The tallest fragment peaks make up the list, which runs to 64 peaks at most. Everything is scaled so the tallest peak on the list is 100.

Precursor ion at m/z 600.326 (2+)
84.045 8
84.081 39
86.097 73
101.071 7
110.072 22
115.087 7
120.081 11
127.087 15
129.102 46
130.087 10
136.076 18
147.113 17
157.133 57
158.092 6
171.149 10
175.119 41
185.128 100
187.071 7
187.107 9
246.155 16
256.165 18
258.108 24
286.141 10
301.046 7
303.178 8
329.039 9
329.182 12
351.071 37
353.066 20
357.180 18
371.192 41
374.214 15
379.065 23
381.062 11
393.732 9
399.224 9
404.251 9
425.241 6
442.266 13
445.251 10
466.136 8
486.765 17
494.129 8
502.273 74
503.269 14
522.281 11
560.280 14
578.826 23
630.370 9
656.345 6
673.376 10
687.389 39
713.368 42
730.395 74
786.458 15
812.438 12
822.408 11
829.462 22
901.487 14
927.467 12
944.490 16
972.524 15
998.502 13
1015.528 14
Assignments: y(1) +R (175.119); y(2) +Q (303.178); y(3) +A (374.214); y(4) +A (445.251); y(5) +G (502.273); y(6) +K[Carbamyl] (673.376); y(7) +G (730.395); y(8) +V (829.462); y(9) +D (944.490); y(10) +A (1015.528); b(2) +LA (185.128); b(3) +A (256.165); b(4) +D (371.192); y(1)-NH3 (158.092); y(6)-NH3 (656.345); y(7)-NH3 (713.368); y(8)-NH3 (812.438); y(9)-NH3 (927.467); y(10)-NH3 (998.502); a(2) (157.133); AD internal (187.071); AAD internal (258.108); ADV internal (286.141); imm Q-NH3 (84.045); imm L/I (86.097); imm Q (101.071)
Proposed peptides:
#1 LAADVGK[Carbamyl]GAAQR (90%)
Elemental formula: C49H86N18O17
Calculated mass: 1198.6418 Da
Share of listed intensity explained: 54%
Bond coverage: 10 of 11
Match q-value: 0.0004
Protein: ADP/ATP translocase 1 (SLC25A4, P12235)
Protein's organism: Homo sapiens
Residues the ladder does not order: L1-A2

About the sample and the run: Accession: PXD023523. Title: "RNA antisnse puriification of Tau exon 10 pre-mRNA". The sample derives from Homo sapiens. Sample conditions: strain: SH-SY5Y; material: cells; genotype: stably expressing Tau minigene; treatment: Tau minigene pre-mRNA probe pull-down; extract: RNA antisense purification after UV crosslinking. The protease used was trypsin. The spectra come from Q Exactive HF, and fragmentation was by HCD.